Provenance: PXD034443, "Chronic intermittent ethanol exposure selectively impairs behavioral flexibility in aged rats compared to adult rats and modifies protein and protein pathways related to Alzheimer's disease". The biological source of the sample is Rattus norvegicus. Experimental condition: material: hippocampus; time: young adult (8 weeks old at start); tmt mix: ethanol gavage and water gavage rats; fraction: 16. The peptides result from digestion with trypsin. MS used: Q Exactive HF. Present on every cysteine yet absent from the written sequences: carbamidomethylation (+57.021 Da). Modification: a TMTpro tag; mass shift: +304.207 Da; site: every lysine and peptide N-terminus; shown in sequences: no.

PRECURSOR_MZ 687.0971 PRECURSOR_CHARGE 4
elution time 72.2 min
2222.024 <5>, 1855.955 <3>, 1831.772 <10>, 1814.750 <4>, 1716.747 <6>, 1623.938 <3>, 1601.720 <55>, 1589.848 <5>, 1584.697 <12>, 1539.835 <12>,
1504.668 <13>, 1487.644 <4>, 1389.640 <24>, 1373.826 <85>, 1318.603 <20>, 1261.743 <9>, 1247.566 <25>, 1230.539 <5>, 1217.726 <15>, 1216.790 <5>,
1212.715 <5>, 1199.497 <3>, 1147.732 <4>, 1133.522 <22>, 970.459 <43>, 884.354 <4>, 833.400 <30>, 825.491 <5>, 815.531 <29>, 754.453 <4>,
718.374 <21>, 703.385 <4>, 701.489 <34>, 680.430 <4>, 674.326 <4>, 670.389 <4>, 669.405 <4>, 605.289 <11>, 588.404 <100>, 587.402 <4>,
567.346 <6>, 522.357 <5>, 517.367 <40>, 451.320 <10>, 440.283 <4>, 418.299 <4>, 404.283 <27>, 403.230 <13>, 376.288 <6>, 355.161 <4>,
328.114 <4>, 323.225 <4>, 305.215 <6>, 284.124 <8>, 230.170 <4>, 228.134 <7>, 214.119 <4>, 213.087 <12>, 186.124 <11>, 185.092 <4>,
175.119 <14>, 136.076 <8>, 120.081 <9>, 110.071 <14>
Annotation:
175.119 y(1)
403.230 y(3)
605.289 y(5)
718.374 y(6)
833.400 y(7)
970.459 y(8)
1133.522 y(9)
1247.566 y(10)
1318.603 y(11)
1389.640 y(12)
1504.668 y(13)
1601.720 y(14)
1716.747 y(15)
1831.772 y(16)
404.283 b(1)
517.367 b(2)
588.404 b(3)
701.489 b(4)
815.531 b(5)
1230.539 y(10)-NH3
1487.644 y(13)-NH3
1584.697 y(14)-NH3
1814.750 y(16)-NH3
376.288 a(1)
185.092 internal DP-CO
186.124 internal NV-CO
213.087 internal DP
214.119 internal NV
228.134 internal IN
284.124 internal PDA
328.114 internal DDP
355.161 internal PDAA
110.071 immonium H
136.076 immonium Y
305.215 intact tag
Match: VIAINVDDPDAANYHDISDVER
Est. probability: 99%
Modified residues: only the fixed ones | Precursor error: +0.5 ppm | Cleavages seen: 19 of 21 | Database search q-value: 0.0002 | Protein match: inorganic diphosphatase (Ppa1, Q499R7) | Protein's organism: Rattus norvegicus